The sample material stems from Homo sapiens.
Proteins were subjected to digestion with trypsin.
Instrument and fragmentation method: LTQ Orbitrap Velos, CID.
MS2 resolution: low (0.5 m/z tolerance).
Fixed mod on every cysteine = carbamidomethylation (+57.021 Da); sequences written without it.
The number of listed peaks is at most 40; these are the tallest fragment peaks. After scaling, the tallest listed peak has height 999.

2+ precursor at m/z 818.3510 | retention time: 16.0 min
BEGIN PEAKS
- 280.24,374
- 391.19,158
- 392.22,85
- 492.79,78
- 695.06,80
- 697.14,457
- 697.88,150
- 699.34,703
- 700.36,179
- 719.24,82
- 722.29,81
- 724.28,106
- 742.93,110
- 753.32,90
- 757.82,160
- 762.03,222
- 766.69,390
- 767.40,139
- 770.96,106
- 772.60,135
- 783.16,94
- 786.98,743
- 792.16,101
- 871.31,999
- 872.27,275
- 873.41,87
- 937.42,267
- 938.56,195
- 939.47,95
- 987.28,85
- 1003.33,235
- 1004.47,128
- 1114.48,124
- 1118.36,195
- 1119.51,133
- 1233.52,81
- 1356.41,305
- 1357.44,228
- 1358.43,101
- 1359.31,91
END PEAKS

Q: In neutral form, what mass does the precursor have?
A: The neutral mass is 1634.687 Da, from (m/z − 1.00728) × 2.

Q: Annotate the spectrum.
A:
280.24: y2
699.34: y6
871.31: y8
1003.33: y9
1118.36: y10
1233.52: y11
697.14: y12(2+)
762.03: y13(2+)
937.42: b8
1356.41: b12
700.36: y6 M+1
872.27: y8 M+1
938.56: b8 M+1
1004.47: y9 M+1
1119.51: y10 M+1
1357.44: b12 M+1

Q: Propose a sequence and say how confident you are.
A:
1. IECDDK(+4)GDGSCDVR(+6) | 99%

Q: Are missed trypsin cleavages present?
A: No missed cleavages.

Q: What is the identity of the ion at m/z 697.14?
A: m/z 697.14, ion y12(2+), the last 12 residues (CDDKGDGSCDVR), charge 2+.

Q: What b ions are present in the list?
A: b8 and b12.

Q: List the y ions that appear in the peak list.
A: y2, y6, y8, y9, y10, y11, y12 and y13.